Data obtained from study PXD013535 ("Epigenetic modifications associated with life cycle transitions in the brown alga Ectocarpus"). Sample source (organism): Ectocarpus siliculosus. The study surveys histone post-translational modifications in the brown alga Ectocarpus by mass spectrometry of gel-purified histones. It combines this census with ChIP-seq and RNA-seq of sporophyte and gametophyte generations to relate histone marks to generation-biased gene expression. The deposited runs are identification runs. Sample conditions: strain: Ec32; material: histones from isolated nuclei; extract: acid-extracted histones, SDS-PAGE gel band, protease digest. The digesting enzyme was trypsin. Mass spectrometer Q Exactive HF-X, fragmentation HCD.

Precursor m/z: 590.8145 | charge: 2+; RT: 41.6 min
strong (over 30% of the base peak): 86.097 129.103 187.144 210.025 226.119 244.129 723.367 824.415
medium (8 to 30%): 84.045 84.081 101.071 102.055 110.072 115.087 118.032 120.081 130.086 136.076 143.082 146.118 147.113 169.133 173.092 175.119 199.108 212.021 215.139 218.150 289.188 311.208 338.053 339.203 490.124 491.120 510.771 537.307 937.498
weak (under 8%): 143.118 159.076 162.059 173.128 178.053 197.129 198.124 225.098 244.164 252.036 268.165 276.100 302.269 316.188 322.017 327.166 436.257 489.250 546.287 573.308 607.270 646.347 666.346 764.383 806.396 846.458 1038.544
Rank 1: AATITGETFAAK - 0.99
Theoretical neutral mass: 1179.6136 Da
Error: +0.8 ppm
Matched intensity: 61%
Cleavages seen: 10 of 11
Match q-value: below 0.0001
Protein: Elongation factor 3 (Esi_0003_0273, D7FW62)
Residues: 105-116
Organism: Ectocarpus siliculosus
Neutral mass: 1179.614 Da
Residues the ladder does not order: none
What each peak is: 824.415 y8; 187.144 internal-TI-28; 86.097 Imm-L/I; 244.129 b3; 723.367 y7; 129.103 y1-18; 226.119 b3-18; 143.082 b2; 120.081 Imm-F; 215.139 internal-TI; 115.087 a2; 147.113 y1; 84.081 Imm-K-17; 937.498 y9; 339.203 b4-18; 510.771 y10-18^2; 130.086 y1-17; 289.188 y3; 84.045 Imm-E-18; 218.150 y2; 537.307 y5; 102.055 Imm-E; 173.092 internal-AT; 436.257 y4; 1038.544 y10; 316.188 internal-TIT; 666.346 y6; 159.076 internal-TG; 546.287 y11-18^2; 197.129 internal-TI-18